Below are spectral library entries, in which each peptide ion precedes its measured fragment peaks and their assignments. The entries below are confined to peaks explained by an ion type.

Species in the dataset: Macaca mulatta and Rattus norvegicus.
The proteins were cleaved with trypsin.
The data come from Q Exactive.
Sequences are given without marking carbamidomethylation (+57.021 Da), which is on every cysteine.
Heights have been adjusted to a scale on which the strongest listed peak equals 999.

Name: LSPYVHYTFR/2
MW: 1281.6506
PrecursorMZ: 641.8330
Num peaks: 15
110.07 198 immonium H
120.08 275 immonium F
136.08 999 immonium Y
173.13 136 a2
175.12 214 y1
201.12 114 b2
233.13 270 internal PY-CO
261.12 241 internal PY
541.77 244 y8^2
585.29 93 y9^2
586.29 214 y4
723.35 485 y5
822.42 326 y6
985.48 149 y7
1082.55 166 y8
How sure: 99%

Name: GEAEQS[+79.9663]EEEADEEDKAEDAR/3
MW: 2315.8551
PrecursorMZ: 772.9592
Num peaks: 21
159.08 227 a2
173.09 115 internal EA-CO
175.12 93 y1
187.07 519 b2
201.09 279 internal EA
246.16 999 y2
258.11 281 b3
473.20 141 y4-NH3
490.22 97 y4
531.73 140 y9^2
561.26 234 y5
584.23 142 b6-H3PO4
589.25 192 y10^2
624.77 184 y11^2
753.82 121 y13^2
804.38 110 y7
852.85 185 y15-H3PO4^2
933.42 117 y8
1062.47 134 y9
1177.50 215 y10
1248.53 90 y11
How sure: 99%